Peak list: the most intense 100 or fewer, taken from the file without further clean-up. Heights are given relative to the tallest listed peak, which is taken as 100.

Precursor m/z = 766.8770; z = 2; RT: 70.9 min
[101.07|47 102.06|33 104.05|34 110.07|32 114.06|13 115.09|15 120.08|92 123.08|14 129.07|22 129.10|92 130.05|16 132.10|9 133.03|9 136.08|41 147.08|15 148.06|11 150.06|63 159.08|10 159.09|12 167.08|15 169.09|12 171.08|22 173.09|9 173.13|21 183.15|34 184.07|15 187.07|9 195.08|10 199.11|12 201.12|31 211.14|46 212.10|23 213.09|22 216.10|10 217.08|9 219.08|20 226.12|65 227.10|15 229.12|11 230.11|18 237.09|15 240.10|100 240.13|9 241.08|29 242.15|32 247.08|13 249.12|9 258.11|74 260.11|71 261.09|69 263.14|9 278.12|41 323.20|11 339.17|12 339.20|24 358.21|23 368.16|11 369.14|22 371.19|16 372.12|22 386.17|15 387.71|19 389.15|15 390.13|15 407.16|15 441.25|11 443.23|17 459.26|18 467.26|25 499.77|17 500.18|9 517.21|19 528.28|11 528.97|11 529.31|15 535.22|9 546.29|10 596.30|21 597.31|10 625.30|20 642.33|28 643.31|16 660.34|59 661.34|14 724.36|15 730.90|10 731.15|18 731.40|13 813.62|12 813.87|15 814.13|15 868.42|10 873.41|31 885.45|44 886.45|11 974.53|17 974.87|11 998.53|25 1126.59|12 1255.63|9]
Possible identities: {"PLFTSNPQLQEQM": 0.99}
Modifications: none; Calculated mass: 1531.7341 Da; Mass error: +3.5 ppm; Bond coverage: 10 of 12; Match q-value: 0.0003; Protein: Ubiquilin-2 (Ubqln2, Q9QZM0); Residues: 428-440; Residues whose order the peaks leave open: P1-L2, P7-Q8
Fragment ions: 150.06 [y1], 278.12 [y2], 407.16 [y3], 535.22 [y4], 873.41 [y7], 211.14 [b2], 358.21 [b3], 459.26 [b4], 546.29 [b5], 660.34 [b6], 885.45 [b8], 998.53 [b9], 1126.59 [b10], 1255.63 [b11], 260.11 [y2-18], 261.09 [y2-17], 389.15 [y3-18], 390.13 [y3-17], 517.21 [y4-18], 441.25 [b4-18], 528.28 [b5-18], 642.33 [b6-18], 643.31 [b6-17], 868.42 [b8-17], 183.15 [a2], 339.20 [int. PQL], 368.16 [int. QEQ-18], 371.19 [int. LQE], 386.17 [int. QEQ], 467.26 [int. PQLQ], 596.30 [int. PQLQE], 724.36 [int. PQLQEQ], 101.07 [Imm-Q], 102.06 [Imm-E], 104.05 [Imm-M], 120.08 [Imm-F], 597.31 [int. PQLQE 13C], 661.34 [b6 13C], 886.45 [b8 13C]

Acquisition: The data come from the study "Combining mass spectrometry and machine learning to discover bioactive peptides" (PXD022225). The sample was sourced from Mus musculus. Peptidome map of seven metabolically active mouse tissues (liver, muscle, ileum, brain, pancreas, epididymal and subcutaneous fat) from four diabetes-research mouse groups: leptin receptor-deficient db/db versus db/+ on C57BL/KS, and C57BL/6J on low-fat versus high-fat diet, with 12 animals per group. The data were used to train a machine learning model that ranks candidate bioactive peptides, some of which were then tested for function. Recorded for this sample: material: brain; strain: C57BL/KS; genotype: Lepr db/+; health: lean control; time: age 15 weeks. The peptides were measured without protease digestion. For these spectra the fragmentation method was HCD.